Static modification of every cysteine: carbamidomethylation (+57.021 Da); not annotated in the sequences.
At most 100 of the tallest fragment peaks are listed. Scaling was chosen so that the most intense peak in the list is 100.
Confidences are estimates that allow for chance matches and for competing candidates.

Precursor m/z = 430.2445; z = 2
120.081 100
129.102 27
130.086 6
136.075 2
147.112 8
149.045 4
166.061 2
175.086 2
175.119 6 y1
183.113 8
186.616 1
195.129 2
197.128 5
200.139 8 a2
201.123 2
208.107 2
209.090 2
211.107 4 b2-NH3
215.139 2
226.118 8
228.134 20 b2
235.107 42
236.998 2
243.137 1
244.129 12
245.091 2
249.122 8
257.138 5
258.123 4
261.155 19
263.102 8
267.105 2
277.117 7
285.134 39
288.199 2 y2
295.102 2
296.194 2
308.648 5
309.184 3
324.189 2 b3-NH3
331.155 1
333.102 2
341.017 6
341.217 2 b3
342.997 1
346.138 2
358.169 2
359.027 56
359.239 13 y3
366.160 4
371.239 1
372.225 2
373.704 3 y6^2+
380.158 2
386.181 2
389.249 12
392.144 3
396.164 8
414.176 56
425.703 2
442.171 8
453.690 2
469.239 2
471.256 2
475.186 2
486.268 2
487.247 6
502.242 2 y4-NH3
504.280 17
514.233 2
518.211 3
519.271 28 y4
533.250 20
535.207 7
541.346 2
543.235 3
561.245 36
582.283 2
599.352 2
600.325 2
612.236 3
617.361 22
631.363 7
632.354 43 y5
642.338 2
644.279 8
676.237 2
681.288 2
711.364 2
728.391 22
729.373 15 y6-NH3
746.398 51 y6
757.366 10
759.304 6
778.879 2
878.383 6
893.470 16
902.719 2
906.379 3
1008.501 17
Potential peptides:
#1 LNICALR [0.99]
PTMs: only the fixed ones | Elemental formula: C36H66N12O10S | Calculated mass: 858.4746 Da | Mass error: -0.1 ppm | Cleavages seen: 6 of 6 | Source protein: Large ribosomal subunit protein uL15/eL18 domain-containing protein (GSPATT00010082001, A0CSP3) | Protein positions: 137-143 | Species: Paramecium tetraurelia | Order not fixed by the main ion series: none
Likely also present: FHEFM[+15.9949]DFELDKNK [z=4] - y1 147.112, y2 261.155, b2 285.134, y3 389.249, b3 414.176, y4 504.280, b4 561.245, y5 617.361, y7 893.470, y8 1008.501

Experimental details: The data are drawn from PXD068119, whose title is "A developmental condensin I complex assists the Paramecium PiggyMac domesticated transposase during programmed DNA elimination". Species: Paramecium tetraurelia. Digestion of the proteins employed trypsin. The peptides were measured on timsTOF Pro 2.